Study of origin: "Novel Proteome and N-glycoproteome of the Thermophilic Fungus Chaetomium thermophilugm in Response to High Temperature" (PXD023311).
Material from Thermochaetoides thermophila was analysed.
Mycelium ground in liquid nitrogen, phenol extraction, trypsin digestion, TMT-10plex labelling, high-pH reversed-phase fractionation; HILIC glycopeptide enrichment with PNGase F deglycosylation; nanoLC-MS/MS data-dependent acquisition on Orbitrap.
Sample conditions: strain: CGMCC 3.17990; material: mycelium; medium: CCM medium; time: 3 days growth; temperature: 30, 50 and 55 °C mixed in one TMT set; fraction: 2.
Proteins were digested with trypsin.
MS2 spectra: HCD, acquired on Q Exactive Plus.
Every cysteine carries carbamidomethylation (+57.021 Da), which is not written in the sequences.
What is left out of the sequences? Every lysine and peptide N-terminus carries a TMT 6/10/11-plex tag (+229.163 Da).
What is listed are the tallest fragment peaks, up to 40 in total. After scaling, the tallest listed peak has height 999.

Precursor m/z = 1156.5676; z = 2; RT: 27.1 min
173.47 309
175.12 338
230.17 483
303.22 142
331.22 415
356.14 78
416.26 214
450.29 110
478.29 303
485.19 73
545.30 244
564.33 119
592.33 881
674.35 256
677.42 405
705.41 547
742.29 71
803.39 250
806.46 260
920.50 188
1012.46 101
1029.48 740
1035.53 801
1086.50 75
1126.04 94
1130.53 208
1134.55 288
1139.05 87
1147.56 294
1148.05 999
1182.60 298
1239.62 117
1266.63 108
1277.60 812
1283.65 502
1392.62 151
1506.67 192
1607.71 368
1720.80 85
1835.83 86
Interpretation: TFNITNDFTPEEEEQIR
Estimated probability: 99%
Modifications: only the fixed ones
Molecular formula: C98[13C]4H155N24[15N]O36
Monoisotopic mass: 2311.1171 Da
Precursor error: +1.5 ppm
Species: Chaetomium thermophilum
Neutral mass: 2311.121 Da
Residues whose order the peaks leave open: P10-E11, Q15-I16
Assignments: y1 at 175.12, tag ion at 230.17, a1 at 303.22, b1 at 331.22, internal PEE at 356.14, y3 at 416.26, a2 at 450.29, b2 at 478.29, internal PEEE at 485.19, y4 at 545.30, a3 at 564.33, b3 at 592.33, y5 at 674.35, a4 at 677.42, b4 at 705.41, internal PEEEEQ at 742.29, y6 at 803.39, b5 at 806.46, b6 at 920.50, y8-NH3 at 1012.46, y8 at 1029.48, b7 at 1035.53, y9 at 1130.53, precursor-H2O^2 at 1147.56, precursor-NH3^2 at 1148.05, b8 at 1182.60, y10 at 1277.60, b9 at 1283.65, y11 at 1392.62, y12 at 1506.67, y13 at 1607.71, y14 at 1720.80